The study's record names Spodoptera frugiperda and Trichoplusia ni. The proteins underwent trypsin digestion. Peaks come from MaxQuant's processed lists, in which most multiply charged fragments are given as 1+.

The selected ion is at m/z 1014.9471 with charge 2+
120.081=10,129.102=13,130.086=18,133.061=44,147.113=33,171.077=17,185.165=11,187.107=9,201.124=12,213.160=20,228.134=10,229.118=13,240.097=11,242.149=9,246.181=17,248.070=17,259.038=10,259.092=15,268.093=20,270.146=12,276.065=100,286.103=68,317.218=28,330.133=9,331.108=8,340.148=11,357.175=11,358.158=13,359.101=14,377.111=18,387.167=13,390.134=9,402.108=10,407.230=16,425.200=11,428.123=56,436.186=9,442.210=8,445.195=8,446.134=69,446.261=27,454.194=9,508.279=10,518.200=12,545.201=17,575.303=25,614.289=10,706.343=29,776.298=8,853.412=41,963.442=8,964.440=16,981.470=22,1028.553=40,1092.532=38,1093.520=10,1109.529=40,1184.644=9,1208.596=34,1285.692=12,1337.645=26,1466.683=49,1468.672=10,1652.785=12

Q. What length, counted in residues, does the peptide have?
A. 17 residues.

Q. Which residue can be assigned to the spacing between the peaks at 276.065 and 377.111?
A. For a gap of 101.046, the match is threonine (T), with residue mass 101.048.

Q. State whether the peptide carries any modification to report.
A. Yes. Mods: carbamidomethylation on C2.

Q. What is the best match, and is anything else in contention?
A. DC(cam)TSVEEVQQFMEEAVK (confidence 0.99)

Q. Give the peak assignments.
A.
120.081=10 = Imm-F,129.102=13 = y1-H2O,130.086=18 = y1-NH3,133.061=44 = ?,147.113=33 = y1,171.077=17 = ?,185.165=11 = ?,187.107=9 = internal SV,201.124=12 = internal VE-CO,213.160=20 = ?,228.134=10 = internal VQ,229.118=13 = internal VE,240.097=11 = ?,242.149=9 = ?,246.181=17 = y2,248.070=17 = a2,259.038=10 = ?,259.092=15 = internal EE,268.093=20 = ?,270.146=12 = ?,276.065=100 = b2,286.103=68 = ?,317.218=28 = y3,330.133=9 = ?,331.108=8 = ?,340.148=11 = internal VEE-H2O,357.175=11 = internal EVQ,358.158=13 = internal VEE,359.101=14 = b3-H2O,377.111=18 = b3,387.167=13 = ?,390.134=9 = internal MEE,402.108=10 = ?,407.230=16 = ?,425.200=11 = ?,428.123=56 = ?,436.186=9 = ?,442.210=8 = ?,445.195=8 = internal SVEE,446.134=69 = b4-H2O,446.261=27 = y4,454.194=9 = ?,508.279=10 = ?,518.200=12 = ?,545.201=17 = b5-H2O,575.303=25 = y5,614.289=10 = ?,706.343=29 = y6,776.298=8 = ?,853.412=41 = y7,963.442=8 = ?,964.440=16 = y8-NH3,981.470=22 = y8,1028.553=40 = ?,1092.532=38 = ?,1093.520=10 = ?,1109.529=40 = y9,1184.644=9 = ?,1208.596=34 = y10,1285.692=12 = ?,1337.645=26 = y11,1466.683=49 = y12,1468.672=10 = ?,1652.785=12 = y14

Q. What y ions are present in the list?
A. y1, y2, y3, y4, y5, y6, y7, y8, y9, y10, y11, y12 and y14.

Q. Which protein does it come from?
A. DNA ligase (LOC118277500, A0A9R0DSC9, Spodoptera frugiperda), residues 672 to 688 (other genes whose proteins hold it: 1).

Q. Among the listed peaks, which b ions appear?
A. b2 and b3.

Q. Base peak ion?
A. Peak m/z 276.065 -> b2: the first 2 residues (DC), charge 1+.